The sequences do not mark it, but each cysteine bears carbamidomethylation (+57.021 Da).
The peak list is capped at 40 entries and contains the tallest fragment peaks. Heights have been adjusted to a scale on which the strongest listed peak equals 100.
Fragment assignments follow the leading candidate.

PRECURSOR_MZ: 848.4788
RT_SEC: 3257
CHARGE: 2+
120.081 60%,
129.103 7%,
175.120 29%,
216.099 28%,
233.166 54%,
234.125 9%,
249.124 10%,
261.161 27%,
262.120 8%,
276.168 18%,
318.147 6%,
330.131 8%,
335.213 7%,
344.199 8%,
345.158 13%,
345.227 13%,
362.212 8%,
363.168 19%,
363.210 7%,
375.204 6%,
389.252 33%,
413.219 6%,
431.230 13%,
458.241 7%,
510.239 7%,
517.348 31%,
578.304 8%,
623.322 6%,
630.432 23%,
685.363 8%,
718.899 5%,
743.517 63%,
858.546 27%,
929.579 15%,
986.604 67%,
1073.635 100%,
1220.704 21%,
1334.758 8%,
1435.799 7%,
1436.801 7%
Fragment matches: 175.12 (y1), 276.17 (y2), 389.25 (y3), 517.35 (y4), 630.43 (y5), 743.52 (y6), 858.55 (y7), 929.58 (y8), 986.60 (y9), 1073.64 (y10), 1220.70 (y11), 1334.76 (y12), 1435.80 (y13), 261.16 (b2), 362.21 (b3), 623.32 (b5), 344.20 (b3-H2O), 458.24 (b4-H2O), 233.17 (a2), 216.10 (internal-TN), 234.13 (internal-NF-CO), 249.12 (internal-FT), 262.12 (internal-NF), 345.16 (internal-FTN-H2O), 363.17 (internal-FTN), 510.24 (internal-FTNF), 120.08 (immonium F), 1436.80 (y13 M+1)
Ranked matches: {"LFTNFSGADLLKLTR": "very strong"}
Formula: C78H126N20O22
Monoisotopic mass: 1694.9356 Da
Bonds covered: 13 of 14
Order taken from the database: L1-F2

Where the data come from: The sample is from Homo sapiens. Proteolysis was carried out with trypsin. Ions fragmented via HCD.